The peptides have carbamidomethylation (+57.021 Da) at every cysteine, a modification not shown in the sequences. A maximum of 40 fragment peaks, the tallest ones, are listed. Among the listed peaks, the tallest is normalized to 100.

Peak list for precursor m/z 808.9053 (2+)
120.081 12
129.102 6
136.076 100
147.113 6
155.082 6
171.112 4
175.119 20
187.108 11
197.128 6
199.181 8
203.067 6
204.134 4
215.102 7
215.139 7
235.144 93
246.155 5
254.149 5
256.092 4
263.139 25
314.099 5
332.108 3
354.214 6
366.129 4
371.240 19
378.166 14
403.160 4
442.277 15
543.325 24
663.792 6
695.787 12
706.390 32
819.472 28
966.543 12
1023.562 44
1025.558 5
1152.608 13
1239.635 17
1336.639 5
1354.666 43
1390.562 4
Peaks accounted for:
ion	m/z
y1 +R	175.12
y3 +PV	371.24
y4 +A	442.28
y5 +T	543.33
y6 +Y	706.39
y7 +L	819.47
y8 +F	966.54
y9 +G	1023.56
y10 +E	1152.61
y11 +S	1239.64
y12 +D	1354.67
b2 +YV	263.14
b3 +D	378.17
y3-NH3	354.21
a2	235.14
internal-VD-CO	187.11
internal-PV	197.13
internal-DS	203.07
internal-VD	215.10
internal-DSE-H2O	314.10
internal-DSE	332.11
F immonium	120.08
Y immonium	136.08
Ranking:
  YVDSEGFLYTAPVR | confident, 99%
Calculated monoisotopic mass: 1615.7882 Da
Precursor error: +4.8 ppm
Share of listed intensity explained: 86%
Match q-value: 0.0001
Protein: Caveolin (CAV1, A0A674GYW5)
Position in protein: 6-19
Protein's organism: Taeniopygia guttata
Order not shown by the fragments: Y1-V2, P12-V13

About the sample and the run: Biological source: Taeniopygia guttata. Sample conditions: run type: fraction series; extract: RIPA buffer protein extract, SDS-PAGE in-gel tryptic digest. Enzymatic digestion was performed using trypsin. The peptide ions were fragmented by HCD; the mass spectrometer was Q Exactive.